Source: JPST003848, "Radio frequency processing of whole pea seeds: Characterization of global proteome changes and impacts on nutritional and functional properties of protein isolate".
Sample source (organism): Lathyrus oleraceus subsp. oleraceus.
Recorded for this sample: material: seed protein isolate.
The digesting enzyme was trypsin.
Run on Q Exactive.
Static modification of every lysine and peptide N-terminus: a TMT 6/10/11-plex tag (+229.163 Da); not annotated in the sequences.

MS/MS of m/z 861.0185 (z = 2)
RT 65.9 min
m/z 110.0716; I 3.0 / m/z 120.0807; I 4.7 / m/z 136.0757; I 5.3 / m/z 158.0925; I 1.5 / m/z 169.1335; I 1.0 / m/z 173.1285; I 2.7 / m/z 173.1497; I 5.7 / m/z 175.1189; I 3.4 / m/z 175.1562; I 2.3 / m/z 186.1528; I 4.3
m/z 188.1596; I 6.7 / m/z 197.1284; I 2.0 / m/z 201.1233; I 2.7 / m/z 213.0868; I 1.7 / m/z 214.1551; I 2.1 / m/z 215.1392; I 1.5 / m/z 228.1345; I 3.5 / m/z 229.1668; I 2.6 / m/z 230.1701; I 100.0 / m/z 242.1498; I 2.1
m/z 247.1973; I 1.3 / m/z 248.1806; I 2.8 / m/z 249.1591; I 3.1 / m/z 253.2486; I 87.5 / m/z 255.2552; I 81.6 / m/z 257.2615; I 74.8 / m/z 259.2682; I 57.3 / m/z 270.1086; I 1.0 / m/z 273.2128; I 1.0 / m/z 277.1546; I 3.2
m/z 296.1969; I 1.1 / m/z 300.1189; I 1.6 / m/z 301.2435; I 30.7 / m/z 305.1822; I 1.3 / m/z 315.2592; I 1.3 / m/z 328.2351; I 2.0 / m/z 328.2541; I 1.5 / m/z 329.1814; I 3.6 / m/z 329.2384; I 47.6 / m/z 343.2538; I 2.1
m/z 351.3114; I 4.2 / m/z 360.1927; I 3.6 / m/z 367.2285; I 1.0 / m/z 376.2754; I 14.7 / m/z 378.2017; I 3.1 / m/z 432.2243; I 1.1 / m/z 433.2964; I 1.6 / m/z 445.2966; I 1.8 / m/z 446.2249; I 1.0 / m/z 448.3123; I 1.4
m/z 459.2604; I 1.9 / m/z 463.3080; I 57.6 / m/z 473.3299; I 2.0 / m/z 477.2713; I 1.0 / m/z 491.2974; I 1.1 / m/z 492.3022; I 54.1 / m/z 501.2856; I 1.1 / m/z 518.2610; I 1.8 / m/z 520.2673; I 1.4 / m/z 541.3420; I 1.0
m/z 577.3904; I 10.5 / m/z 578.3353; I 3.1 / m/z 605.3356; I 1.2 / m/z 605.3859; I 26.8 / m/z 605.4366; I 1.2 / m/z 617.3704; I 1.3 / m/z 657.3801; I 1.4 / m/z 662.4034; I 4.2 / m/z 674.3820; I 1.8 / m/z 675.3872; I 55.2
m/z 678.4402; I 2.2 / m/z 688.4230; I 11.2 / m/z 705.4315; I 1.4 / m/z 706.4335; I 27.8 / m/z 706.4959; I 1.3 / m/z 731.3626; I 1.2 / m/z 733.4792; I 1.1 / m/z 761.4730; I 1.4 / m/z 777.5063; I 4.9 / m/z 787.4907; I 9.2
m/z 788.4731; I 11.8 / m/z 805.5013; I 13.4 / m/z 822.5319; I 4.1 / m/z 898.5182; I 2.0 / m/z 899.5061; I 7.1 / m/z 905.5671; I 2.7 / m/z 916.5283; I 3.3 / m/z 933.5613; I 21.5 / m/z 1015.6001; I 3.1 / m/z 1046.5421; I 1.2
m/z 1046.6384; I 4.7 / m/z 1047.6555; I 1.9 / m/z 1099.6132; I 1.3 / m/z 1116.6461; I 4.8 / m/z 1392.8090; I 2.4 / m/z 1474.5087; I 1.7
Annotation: 376.28: y1 | 463.31: y2 | 578.34: y3 | 675.39: y4 | 788.47: y5 | 916.53: y6 | 1015.60: y7 | 1116.65: y8 | 329.24: b1 | 492.30: b2 | 605.39: b3 | 706.43: b4 | 805.50: b5 | 933.56: b6 | 1046.64: b7 | 445.30: y2-H2O | 657.38: y4-H2O | 898.52: y6-H2O | 899.51: y6-NH3 | 1099.61: y8-NH3 | 688.42: b4-H2O | 787.49: b5-H2O | 301.24: a1 | 577.39: a3 | 678.44: a4 | 777.51: a5 | 905.57: a6 | 173.13: TV-CO internal | 197.13: IT-H2O internal | 201.12: TV internal | 213.09: PD internal | 214.16: QL-CO internal | 215.14: IT internal | 228.13: VQ internal | 242.15: QL internal | 249.16: YI-CO internal | 277.15: YI internal | 300.12: PDS internal | 329.18: TVQ internal | 360.19: YIT-H2O internal | 378.20: YIT internal | 477.27: YITV internal | 136.08: imm(Y) | 230.17: cleaved tag
Proposed sequence: VYITVQLPDSK
Certainty: high, 99%
Modified residues: only the fixed ones | Chemical formula: C74[13C]8H135N15[15N]2O22 | Bonds covered: 10 of 10 | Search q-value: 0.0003 | Source protein: Co-chaperone protein p23 (KIW84_064525, A0A9D5A8A6)